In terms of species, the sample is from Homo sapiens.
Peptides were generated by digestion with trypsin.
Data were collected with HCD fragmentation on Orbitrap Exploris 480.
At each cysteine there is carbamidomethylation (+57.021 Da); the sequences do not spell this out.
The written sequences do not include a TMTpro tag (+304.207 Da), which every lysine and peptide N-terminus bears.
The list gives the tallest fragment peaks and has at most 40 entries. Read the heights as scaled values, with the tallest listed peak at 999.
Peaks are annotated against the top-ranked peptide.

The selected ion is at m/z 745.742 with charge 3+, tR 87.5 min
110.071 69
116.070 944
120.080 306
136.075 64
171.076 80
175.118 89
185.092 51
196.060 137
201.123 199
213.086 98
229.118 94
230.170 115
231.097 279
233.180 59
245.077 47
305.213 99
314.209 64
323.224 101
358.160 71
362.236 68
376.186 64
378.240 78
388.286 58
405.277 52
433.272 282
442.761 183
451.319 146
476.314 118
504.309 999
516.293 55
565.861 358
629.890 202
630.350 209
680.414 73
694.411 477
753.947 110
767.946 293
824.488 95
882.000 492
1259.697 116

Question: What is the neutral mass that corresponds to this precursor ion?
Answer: (m/z − 1.00728) × 3 = 2234.204 Da.

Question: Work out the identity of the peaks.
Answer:
504.309,b3+
116.070,y1+
882.000,b11++
694.411,b8++
565.861,b6++
120.080,F immonium
767.946,b9++
433.272,b2+
231.097,y2+
629.890,b7++
201.123,int LD-CO
476.314,a3+
305.213,intact tag
213.086,y2-H2O+
824.488,b10++
229.118,int LD
358.160,int DIE
362.236,b1+
376.186,int FLD
405.277,a2+
245.077,int ED

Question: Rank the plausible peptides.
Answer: GAAPPKQEFLDIEDP [99%]

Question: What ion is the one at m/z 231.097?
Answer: The ion y2+ gives the peak at m/z 231.097; it corresponds to the last 2 residues (DP), charge 1+.

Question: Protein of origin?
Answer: Metalloproteinase inhibitor 2 (TIMP2, P16035), residues 206 to 220.

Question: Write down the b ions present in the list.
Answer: b1, b2, b3, b6, b7, b8, b9, b10 and b11.